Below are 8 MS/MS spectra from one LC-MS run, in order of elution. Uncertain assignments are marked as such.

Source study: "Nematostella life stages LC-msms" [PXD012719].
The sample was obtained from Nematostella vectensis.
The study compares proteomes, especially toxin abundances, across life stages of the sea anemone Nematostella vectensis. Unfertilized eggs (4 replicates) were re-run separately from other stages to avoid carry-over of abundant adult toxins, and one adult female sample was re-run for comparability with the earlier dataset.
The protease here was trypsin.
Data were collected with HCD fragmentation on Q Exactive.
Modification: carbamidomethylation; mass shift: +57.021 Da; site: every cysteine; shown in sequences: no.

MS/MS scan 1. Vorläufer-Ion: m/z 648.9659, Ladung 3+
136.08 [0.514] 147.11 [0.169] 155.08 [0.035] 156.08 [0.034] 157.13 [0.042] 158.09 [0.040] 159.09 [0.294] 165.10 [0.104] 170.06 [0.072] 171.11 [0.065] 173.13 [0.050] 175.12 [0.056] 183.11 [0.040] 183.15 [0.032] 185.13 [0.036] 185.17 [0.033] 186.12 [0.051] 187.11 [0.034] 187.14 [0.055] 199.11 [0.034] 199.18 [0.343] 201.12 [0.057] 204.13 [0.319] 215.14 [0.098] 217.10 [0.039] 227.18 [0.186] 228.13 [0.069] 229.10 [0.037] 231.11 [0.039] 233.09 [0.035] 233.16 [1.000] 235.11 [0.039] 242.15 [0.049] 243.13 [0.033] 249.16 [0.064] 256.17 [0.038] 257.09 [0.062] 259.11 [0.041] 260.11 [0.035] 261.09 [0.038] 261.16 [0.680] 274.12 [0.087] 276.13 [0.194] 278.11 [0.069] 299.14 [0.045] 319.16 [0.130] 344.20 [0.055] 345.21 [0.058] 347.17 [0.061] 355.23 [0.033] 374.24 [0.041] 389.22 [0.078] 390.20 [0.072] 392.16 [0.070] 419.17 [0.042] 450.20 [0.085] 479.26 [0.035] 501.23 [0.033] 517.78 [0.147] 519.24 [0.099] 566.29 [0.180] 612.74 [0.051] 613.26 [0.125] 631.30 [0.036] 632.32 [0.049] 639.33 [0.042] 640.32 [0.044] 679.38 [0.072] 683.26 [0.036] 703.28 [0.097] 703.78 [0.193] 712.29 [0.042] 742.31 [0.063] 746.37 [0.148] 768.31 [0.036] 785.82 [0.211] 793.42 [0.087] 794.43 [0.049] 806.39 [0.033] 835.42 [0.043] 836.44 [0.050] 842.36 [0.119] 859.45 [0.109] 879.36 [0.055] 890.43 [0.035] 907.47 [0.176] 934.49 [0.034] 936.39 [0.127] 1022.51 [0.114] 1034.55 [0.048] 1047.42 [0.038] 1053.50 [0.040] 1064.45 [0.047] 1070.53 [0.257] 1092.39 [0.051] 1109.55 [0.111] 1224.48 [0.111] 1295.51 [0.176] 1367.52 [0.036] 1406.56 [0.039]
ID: IFIFQACQGHEYMDGK picked at isotope +1 [99%]
Ions assigned:
  147.11 y1
  204.13 y2
  319.16 y3
  450.20 y4
  613.26 y5
  742.31 y6
  879.36 y7
  936.39 y8
  1064.45 y9
  1224.48 y10
  612.74 y10(2+)
  1295.51 y11
  712.29 y12(2+)
  785.82 y13(2+)
  842.36 y14(2+)
  261.16 b2
  374.24 b3
  186.12 y2-18
  187.11 y2-17
  1047.42 y9-17
  703.28 y12-18(2+)
  703.78 y12-17(2+)
  233.16 a2
  276.13 internal-FQ
  389.22 internal-IFQ
  136.08 Y immonium

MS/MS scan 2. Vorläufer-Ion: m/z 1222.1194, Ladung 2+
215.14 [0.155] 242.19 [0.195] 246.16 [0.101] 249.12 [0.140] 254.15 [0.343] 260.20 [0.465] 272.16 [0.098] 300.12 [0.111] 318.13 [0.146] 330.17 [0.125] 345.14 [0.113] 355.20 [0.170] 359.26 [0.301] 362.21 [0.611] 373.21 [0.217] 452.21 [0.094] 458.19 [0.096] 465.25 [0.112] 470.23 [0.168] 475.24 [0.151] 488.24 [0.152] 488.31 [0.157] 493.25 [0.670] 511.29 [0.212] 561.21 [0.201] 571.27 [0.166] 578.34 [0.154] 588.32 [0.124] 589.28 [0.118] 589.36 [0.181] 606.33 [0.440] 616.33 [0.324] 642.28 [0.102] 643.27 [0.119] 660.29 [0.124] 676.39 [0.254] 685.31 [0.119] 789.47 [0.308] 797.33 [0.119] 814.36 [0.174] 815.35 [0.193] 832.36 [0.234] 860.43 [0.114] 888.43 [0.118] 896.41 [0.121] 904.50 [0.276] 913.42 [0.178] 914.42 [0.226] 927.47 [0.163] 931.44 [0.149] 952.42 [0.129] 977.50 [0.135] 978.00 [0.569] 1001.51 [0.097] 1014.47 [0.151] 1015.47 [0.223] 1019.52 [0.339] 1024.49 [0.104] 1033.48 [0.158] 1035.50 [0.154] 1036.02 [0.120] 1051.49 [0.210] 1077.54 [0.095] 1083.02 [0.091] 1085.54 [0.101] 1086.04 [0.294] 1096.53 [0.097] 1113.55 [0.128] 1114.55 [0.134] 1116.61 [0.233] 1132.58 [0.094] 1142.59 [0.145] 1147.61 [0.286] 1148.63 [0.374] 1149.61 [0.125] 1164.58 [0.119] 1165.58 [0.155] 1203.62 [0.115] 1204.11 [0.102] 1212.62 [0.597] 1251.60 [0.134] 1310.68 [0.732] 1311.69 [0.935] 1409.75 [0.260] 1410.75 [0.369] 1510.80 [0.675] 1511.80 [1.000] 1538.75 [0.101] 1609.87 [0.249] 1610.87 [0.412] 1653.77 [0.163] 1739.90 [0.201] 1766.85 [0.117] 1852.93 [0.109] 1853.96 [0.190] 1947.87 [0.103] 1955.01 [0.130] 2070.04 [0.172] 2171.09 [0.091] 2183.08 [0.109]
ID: GTITDTNEVTVYKDDLSTEVIK picked at isotope +2 [99%]
Ions assigned:
  260.20 y2
  359.26 y3
  488.31 y4
  589.36 y5
  676.39 y6
  789.47 y7
  904.50 y8
  1019.52 y9
  1147.61 y10
  1310.68 y11
  1409.75 y12
  1510.80 y13
  1609.87 y14
  1852.93 y16
  977.50 y17(2+)
  1085.54 y19(2+)
  272.16 b3
  373.21 b4
  488.24 b5
  589.28 b6
  832.36 b8
  931.44 b9
  242.19 y2-18
  1001.51 y9-18
  254.15 b3-18
  355.20 b4-18
  470.23 b5-18
  571.27 b6-18
  685.31 b7-18
  814.36 b8-18
  815.35 b8-17
  913.42 b9-18
  914.42 b9-17
  1014.47 b10-18
  1015.47 b10-17
  1113.55 b11-18
  1114.55 b11-17
  1033.48 b19-17(2+)
  1083.02 b20-17(2+)
  1212.62 precursor-17(2+)
  215.14 internal-TI
  300.12 internal-TDT-18
  318.13 internal-TDT
  330.17 internal-ITD
  345.14 internal-TNE
  978.00 y17(2+)+i
  1086.04 y19(2+)+i
  1311.69 y11+i
  1410.75 y12+i
  1511.80 y13+i
  1610.87 y14+i

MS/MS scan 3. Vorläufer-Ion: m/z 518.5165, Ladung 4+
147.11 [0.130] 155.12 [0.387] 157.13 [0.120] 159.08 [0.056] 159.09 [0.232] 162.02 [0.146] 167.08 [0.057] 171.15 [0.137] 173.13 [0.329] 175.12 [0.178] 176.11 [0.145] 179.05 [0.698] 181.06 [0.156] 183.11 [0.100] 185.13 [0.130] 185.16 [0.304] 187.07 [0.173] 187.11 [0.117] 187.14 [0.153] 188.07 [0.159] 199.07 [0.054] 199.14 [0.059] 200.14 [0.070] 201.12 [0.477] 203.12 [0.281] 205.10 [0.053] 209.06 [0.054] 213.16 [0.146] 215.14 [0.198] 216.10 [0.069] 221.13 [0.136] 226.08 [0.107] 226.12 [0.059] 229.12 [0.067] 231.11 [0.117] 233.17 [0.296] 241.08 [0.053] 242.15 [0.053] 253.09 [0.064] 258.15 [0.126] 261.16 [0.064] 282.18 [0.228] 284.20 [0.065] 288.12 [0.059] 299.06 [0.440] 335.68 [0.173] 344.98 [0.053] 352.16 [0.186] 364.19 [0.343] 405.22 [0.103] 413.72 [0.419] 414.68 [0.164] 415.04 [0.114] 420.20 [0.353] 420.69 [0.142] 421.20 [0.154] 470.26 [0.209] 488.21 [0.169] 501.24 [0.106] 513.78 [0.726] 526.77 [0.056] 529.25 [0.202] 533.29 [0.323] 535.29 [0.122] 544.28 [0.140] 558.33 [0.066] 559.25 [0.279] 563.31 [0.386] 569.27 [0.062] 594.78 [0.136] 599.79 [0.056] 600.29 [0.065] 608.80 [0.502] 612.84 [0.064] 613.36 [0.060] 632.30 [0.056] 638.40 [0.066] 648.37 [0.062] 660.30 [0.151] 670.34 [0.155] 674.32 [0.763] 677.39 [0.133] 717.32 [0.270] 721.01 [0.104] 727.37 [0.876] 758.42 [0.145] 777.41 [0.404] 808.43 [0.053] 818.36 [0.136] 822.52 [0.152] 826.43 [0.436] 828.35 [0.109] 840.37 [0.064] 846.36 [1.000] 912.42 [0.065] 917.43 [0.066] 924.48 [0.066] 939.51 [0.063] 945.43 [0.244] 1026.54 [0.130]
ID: SRDEATGEVVSLVGHLGGMR picked at isotope +1 [99%]
Ions assigned:
  175.12 y1
  420.20 y4
  533.29 y5
  670.34 y6
  335.68 y6(2+)
  727.37 y7
  364.19 y7(2+)
  826.43 y8
  413.72 y8(2+)
  939.51 y9
  470.26 y9(2+)
  1026.54 y10
  513.78 y10(2+)
  563.31 y11(2+)
  612.84 y12(2+)
  488.21 b4
  559.25 b5
  660.30 b6
  717.32 b7
  846.36 b8
  945.43 b9
  828.35 b8-18
  414.68 b8-18(2+)
  632.30 a6
  818.36 a8
  917.43 a9
  288.12 internal-TGE

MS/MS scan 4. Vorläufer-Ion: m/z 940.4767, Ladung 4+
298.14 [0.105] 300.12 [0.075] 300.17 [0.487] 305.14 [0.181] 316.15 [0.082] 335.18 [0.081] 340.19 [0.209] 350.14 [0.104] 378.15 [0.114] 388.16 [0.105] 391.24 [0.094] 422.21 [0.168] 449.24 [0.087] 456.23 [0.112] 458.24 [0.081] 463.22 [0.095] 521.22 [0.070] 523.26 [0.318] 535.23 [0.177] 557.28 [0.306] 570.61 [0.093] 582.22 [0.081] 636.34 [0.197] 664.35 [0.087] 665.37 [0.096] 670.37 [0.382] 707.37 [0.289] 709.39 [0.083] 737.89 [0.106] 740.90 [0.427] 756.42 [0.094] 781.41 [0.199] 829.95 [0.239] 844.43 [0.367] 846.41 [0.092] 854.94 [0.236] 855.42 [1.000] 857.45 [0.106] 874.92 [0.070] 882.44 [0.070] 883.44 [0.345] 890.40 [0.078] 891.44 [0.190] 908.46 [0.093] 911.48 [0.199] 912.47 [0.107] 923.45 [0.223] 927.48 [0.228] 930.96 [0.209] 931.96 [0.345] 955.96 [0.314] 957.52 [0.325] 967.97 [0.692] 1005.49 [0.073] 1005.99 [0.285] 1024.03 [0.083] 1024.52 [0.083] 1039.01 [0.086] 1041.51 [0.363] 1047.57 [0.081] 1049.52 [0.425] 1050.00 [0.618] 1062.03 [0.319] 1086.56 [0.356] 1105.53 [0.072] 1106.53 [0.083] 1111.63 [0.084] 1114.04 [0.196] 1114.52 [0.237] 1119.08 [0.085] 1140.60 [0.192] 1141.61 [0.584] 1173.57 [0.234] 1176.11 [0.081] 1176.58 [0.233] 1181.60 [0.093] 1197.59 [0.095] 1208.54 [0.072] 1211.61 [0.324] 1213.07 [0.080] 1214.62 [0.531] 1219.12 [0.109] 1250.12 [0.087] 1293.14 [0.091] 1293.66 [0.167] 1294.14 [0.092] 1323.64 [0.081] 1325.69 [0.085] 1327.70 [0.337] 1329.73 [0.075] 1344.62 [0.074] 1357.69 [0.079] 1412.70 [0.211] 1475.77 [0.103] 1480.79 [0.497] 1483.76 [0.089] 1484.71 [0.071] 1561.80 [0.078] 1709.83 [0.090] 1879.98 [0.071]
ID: LKKDPTISEVFASLEYGPAPEASNAVNAWLTSHGR picked at isotope +3 [90%]
Ions assigned:
  456.23 y4
  557.28 y5
  670.37 y6
  927.48 y8
  1041.51 y9
  1140.60 y10
  1211.61 y11
  1325.69 y12
  1412.70 y13
  1483.76 y14
  1709.83 y16
  855.42 y16(2+)
  570.61 y16(3+)
  967.97 y19(2+)
  1049.52 y20(2+)
  1114.04 y21(2+)
  882.44 y25(3+)
  1111.63 b10
  1329.73 b12
  665.37 b12(2+)
  829.95 b15(2+)
  911.48 b16(2+)
  1024.03 b19(2+)
  846.41 y16-18(2+)
  930.96 y18-17(2+)
  1105.53 y21-17(2+)
  756.42 b14-18(2+)
  298.14 internal-APE
  316.15 internal-SEV
  350.14 internal-EYG
  463.22 internal-SEVF
  1141.61 y10+i

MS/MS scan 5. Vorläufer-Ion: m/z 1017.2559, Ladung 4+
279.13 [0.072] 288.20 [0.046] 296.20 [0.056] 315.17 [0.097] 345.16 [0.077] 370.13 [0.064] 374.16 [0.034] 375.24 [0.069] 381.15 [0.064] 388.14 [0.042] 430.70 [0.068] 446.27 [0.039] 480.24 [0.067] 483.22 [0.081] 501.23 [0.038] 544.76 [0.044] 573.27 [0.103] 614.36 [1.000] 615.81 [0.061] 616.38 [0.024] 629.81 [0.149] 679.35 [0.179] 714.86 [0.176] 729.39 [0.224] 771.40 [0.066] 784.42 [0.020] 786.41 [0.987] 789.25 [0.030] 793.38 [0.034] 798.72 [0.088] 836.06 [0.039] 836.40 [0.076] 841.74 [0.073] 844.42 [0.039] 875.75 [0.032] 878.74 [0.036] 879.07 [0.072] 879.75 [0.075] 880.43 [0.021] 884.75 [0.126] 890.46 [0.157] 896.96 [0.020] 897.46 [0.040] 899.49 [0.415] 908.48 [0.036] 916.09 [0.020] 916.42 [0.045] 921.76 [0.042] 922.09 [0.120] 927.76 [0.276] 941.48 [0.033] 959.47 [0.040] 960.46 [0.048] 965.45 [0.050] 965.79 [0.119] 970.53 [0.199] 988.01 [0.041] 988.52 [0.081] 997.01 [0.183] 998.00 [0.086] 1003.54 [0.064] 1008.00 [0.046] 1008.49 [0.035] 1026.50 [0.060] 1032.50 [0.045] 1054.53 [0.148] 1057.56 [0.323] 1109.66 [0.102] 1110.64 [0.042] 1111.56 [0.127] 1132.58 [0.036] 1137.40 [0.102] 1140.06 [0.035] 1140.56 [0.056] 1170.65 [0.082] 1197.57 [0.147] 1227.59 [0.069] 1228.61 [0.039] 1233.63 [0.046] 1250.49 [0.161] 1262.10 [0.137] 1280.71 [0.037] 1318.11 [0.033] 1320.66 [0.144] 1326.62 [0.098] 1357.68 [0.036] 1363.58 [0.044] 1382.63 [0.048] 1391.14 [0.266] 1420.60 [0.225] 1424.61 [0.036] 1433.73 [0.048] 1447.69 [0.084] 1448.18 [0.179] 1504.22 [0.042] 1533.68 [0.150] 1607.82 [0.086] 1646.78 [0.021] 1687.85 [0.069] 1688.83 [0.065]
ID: HAGDTHQLVEGLVAINHSIDNGDEEELLSALGDPAASIR picked at isotope +2 [99%]
Ions assigned:
  288.20 y2
  375.24 y3
  446.27 y4
  614.36 y6
  729.39 y7
  786.41 y8
  899.49 y9
  970.53 y10
  1057.56 y11
  1170.65 y12
  1228.61 y35(3+)
  381.15 b4
  374.16 b7(2+)
  430.70 b8(2+)
  959.47 b9
  480.24 b9(2+)
  544.76 b10(2+)
  573.27 b11(2+)
  629.81 b12(2+)
  1357.68 b13
  679.35 b13(2+)
  714.86 b14(2+)
  771.40 b15(2+)
  896.96 b17(2+)
  997.01 b19(2+)
  1054.53 b20(2+)
  1111.56 b21(2+)
  1140.06 b22(2+)
  1197.57 b23(2+)
  798.72 b23(3+)
  1262.10 b24(2+)
  841.74 b24(3+)
  1326.62 b25(2+)
  884.75 b25(3+)
  1391.14 b26(2+)
  927.76 b26(3+)
  1447.69 b27(2+)
  965.45 b27(3+)
  1504.22 b28(2+)
  988.01 b19-18(2+)
  1318.11 b25-17(2+)
  1382.63 b26-17(2+)
  897.46 b17(2+)+i
  965.79 b27(3+)+i
  1140.56 b22(2+)+i
  1448.18 b27(2+)+i

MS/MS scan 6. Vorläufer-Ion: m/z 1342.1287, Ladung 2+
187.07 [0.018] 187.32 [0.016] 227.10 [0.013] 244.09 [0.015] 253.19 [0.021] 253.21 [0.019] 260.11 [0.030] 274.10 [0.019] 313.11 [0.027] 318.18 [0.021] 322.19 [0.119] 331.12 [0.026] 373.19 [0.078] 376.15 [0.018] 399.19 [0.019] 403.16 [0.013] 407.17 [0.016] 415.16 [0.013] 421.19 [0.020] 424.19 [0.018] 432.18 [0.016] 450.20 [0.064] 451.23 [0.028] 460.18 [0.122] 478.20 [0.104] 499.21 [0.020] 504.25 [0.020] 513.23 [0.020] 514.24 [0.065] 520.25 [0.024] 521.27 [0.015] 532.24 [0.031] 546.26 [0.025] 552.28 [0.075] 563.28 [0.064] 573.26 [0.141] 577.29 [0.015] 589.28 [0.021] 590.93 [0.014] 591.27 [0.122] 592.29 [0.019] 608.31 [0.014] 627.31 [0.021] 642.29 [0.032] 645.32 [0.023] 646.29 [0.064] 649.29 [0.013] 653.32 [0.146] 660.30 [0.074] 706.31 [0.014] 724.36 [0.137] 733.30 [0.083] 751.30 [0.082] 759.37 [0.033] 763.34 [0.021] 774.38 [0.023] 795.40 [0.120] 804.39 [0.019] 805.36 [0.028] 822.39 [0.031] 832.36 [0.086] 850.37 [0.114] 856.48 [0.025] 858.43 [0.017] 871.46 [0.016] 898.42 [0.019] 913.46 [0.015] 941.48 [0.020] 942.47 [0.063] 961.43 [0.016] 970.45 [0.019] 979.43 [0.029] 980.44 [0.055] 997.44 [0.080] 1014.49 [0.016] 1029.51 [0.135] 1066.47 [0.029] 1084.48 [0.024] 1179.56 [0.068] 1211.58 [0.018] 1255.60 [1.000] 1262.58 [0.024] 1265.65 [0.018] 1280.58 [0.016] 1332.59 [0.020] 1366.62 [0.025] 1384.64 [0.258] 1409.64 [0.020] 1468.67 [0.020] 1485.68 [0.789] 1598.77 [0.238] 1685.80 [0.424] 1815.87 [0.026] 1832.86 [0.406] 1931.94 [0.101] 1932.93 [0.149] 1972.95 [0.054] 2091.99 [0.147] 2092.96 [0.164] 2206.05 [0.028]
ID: SGEGFLCVFSITEPESFAATTEFR picked at isotope +1 [99%]
Ions assigned:
  322.19 y2
  451.23 y3
  552.28 y4
  653.32 y5
  724.36 y6
  795.40 y7
  942.47 y8
  1029.51 y9
  1255.60 y11
  1384.64 y12
  1485.68 y13
  1598.77 y14
  1685.80 y15
  1832.86 y16
  1931.94 y17
  2091.99 y18
  274.10 b3
  331.12 b4
  478.20 b5
  591.27 b6
  751.30 b7
  850.37 b8
  997.44 b9
  1084.48 b10
  1366.62 y12-18
  1468.67 y13-17
  313.11 b4-18
  460.18 b5-18
  573.26 b6-18
  733.30 b7-18
  832.36 b8-18
  979.43 b9-18
  1066.47 b10-18
  1179.56 b11-18
  1280.58 b12-18
  1409.64 b13-18
  450.20 a5
  563.28 a6
  822.39 a8
  187.07 internal-GE
  227.10 internal-EP
  244.09 internal-GEG
  260.11 internal-CV
  318.18 internal-GFL
  373.19 internal-LCV
  407.17 internal-CVF
  421.19 internal-FLC
  532.24 internal-PESFA
  980.44 b9-18+i
  1932.93 y17+i

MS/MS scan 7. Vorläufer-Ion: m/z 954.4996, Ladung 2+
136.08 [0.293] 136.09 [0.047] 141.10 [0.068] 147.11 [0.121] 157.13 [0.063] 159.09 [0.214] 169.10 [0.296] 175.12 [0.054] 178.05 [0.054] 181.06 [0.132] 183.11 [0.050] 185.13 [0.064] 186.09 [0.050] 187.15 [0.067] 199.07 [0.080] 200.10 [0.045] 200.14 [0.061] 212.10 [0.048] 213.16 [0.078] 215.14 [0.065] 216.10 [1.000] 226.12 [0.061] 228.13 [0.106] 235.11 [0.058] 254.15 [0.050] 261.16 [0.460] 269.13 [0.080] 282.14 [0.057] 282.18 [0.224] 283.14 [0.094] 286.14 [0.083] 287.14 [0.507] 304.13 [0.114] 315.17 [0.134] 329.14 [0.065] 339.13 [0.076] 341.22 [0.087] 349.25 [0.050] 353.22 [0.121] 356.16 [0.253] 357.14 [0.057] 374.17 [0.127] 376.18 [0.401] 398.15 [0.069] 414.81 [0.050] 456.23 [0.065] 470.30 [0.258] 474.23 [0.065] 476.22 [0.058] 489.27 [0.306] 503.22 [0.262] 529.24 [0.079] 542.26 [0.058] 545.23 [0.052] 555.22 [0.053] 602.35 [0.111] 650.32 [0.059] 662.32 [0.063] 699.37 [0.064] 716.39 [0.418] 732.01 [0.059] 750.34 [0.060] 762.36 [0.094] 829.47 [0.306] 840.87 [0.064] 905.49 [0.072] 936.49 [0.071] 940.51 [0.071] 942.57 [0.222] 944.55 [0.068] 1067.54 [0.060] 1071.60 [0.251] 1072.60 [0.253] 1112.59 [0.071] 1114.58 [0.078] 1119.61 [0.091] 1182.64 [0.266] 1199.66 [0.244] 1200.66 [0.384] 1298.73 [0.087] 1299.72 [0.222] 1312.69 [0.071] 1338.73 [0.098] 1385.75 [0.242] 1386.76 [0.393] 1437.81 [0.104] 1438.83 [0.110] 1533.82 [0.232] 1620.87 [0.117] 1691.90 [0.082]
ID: SQASFSVQELINLLDGGK picked at isotope +2 [75%]; else SQASFSVQ[+0.9840]ELINLLDGGK picked at isotope +1 [25%]
Ions assigned under the best match:
  147.11 y1
  261.16 y3
  376.18 y4
  489.27 y5
  602.35 y6
  716.39 y7
  829.47 y8
  942.57 y9
  1071.60 y10
  1199.66 y11
  1298.73 y12
  1385.75 y13
  216.10 b2
  287.14 b3
  374.17 b4
  699.37 y7-17
  1182.64 y11-17
  199.07 b2-17
  269.13 b3-18
  356.16 b4-18
  357.14 b4-17
  503.22 b5-18
  200.10 internal-QA
  200.14 internal-VQ-28
  228.13 internal-VQ
  235.11 internal-SF
  315.17 internal-SVQ
  341.22 internal-LIN
  1072.60 y10+i
  1200.66 y11+i
  1386.76 y13+i

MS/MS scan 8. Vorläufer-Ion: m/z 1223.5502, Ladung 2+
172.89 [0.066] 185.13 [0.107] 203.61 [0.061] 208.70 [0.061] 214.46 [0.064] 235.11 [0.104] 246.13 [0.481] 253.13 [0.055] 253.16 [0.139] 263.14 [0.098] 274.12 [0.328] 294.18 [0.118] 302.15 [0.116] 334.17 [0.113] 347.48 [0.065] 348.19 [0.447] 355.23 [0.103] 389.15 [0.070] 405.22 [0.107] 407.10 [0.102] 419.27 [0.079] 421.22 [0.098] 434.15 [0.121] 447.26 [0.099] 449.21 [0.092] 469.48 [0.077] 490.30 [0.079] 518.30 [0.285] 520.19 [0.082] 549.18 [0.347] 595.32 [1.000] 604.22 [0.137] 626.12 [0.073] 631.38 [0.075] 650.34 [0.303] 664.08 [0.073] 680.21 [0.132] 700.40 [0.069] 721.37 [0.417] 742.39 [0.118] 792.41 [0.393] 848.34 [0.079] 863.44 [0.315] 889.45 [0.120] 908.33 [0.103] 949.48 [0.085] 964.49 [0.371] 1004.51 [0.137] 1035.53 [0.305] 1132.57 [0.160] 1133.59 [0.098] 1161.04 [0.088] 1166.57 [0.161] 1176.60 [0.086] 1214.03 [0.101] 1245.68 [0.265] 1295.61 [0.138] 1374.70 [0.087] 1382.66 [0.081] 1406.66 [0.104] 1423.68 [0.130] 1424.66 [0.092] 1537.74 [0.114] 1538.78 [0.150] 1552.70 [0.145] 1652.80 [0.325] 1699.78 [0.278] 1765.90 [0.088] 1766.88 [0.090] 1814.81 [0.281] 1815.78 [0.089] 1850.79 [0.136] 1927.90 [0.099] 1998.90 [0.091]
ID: CLCDMIDYEIKDFFPGFFK picked at isotope +1 [99%]
Ions assigned:
  294.18 y2
  595.32 y5
  742.39 y6
  889.45 y7
  1132.57 y9
  1245.68 y10
  1374.70 y11
  1537.74 y12
  1652.80 y13
  1765.90 y14
  274.12 b2
  434.15 b3
  549.18 b4
  680.21 b5
  908.33 b7
  1850.79 b14
  246.13 a2
  1214.03 precursor-18(2+)
  302.15 internal-FPG
  389.15 internal-LCD
  407.10 internal-CDM
  449.21 internal-FFPG
  520.19 internal-LCDM